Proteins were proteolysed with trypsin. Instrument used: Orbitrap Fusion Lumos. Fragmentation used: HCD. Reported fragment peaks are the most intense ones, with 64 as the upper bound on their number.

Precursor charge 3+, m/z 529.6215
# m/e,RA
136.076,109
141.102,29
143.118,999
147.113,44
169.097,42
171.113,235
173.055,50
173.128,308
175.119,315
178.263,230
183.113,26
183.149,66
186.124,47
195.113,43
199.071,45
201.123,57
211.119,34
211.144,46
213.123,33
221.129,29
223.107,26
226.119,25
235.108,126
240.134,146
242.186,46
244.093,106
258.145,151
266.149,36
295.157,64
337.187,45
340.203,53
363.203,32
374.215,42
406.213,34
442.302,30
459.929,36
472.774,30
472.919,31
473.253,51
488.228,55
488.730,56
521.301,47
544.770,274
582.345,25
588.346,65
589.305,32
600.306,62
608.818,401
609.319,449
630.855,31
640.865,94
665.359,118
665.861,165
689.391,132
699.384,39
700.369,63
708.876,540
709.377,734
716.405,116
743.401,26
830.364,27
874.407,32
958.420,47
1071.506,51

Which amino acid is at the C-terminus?
Arginine [R].

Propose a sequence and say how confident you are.
GISIKLQEEERER
Reliability: high, 99%
Other candidates: none in contention

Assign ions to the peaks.
  175.119 y1 +R
  589.305 y4 +ERE
  295.157 y4²⁺
  488.228 y7²⁺ +QEE
  544.770 y8²⁺ +L
  608.818 y9²⁺ +K
  665.359 y10²⁺ +I
  708.876 y11²⁺ +S
  472.919 y11³⁺
  171.113 b2 +GI
  258.145 b3 +S
  830.364 y6-NH3
  958.420 y7-NH3
  1071.506 y8-NH3
  600.306 y9-NH3²⁺
  240.134 b3-H2O
  143.118 a2
  173.128 int(IS-CO)
  183.113 int(IS-H2O)
  201.123 int(IS)
  242.186 int(IK)
  442.302 int(ISIK)
  473.253 y11³⁺ 13C
  488.730 y7²⁺ 13C
  609.319 y9²⁺ 13C
  665.861 y10²⁺ 13C
  709.377 y11²⁺ 13C